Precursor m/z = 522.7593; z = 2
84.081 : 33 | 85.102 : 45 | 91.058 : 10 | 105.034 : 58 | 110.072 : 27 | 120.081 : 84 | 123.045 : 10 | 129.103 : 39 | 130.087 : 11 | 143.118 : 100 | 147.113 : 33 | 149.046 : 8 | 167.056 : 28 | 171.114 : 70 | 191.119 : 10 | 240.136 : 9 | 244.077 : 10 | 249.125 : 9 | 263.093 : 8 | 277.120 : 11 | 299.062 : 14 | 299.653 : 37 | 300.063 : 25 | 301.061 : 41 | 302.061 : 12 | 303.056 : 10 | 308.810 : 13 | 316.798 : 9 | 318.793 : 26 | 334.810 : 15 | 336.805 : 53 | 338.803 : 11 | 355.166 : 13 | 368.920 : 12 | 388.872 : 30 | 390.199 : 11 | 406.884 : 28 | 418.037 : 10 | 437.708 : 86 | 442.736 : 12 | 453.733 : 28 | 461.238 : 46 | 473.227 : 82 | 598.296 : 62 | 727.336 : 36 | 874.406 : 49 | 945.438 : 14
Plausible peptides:
* VAFEHANEK	99%
Molecular formula: C46H69N13O15; Calculated monoisotopic mass: 1043.5036 Da; Explained intensity: 61%; Backbone bonds with an ion: 7 of 8; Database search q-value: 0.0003; Species: Trypanosoma cruzi; Observed mass: 1043.504 Da
Identified fragments: 84.081 immonium K-NH3 | 110.072 immonium H | 120.081 immonium F | 129.103 y(1)-H2O | 130.087 y(1)-NH3 | 143.118 a(2) | 147.113 y(1) | 171.114 b(2) | 249.125 int(FE-CO) | 277.120 int(FE) | 299.653 y(5)²⁺ | 355.166 y(6)-H2O²⁺ | 390.199 y(3) | 437.708 y(7)²⁺ | 461.238 y(4) | 473.227 y(8)²⁺ | 598.296 y(5) | 727.336 y(6) | 874.406 y(7) | 945.438 y(8)

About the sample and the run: The study covers Leishmania tarentolae and Trypanosoma cruzi strain CL Brener. The study determines the cryo-EM structure of the 43S pre-initiation complex from Trypanosoma cruzi and compares features with mammals. Mass spectrometry identified the protein composition of purified initiation complexes, including a kinetoplastid-specific DDX60-like helicase. The protease here was trypsin. The instrument in this experiment was Q Exactive.